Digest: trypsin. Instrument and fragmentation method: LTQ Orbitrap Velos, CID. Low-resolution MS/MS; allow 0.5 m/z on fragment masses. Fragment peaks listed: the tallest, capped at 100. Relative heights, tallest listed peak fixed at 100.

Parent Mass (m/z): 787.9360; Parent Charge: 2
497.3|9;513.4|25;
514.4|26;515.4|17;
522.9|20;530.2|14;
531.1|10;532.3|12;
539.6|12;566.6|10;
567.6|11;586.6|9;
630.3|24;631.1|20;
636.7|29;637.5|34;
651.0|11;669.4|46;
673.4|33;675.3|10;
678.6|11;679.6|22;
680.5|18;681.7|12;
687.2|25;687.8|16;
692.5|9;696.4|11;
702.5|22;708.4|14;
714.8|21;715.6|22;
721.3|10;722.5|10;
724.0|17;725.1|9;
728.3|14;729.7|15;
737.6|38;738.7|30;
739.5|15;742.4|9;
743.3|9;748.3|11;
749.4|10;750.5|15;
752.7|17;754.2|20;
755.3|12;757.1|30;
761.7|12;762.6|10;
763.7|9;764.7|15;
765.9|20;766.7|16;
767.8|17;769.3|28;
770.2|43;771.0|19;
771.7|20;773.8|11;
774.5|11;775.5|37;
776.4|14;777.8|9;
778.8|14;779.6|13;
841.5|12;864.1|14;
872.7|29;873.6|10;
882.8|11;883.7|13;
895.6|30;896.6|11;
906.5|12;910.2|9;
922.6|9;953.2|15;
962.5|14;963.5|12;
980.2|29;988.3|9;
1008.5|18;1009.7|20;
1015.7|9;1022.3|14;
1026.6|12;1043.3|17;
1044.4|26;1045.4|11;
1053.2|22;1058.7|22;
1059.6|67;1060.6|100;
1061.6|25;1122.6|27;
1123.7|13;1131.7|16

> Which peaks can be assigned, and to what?
532.3 y(5), 669.4 y(6), 895.6 y(8), 1008.5 y(9), 1122.6 y(10), 737.6 y(13)++, 906.5 b(8), 775.5 b(7)-H2O, 896.6 y(8) isotope, 1123.7 y(10) isotope

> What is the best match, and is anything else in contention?
TTLHNLLLHQEGAK, 99%

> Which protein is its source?
Catenin beta-1 (CTNNB1, P35222), residues 257 to 270.

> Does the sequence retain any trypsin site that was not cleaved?
None present.

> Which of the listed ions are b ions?
b8.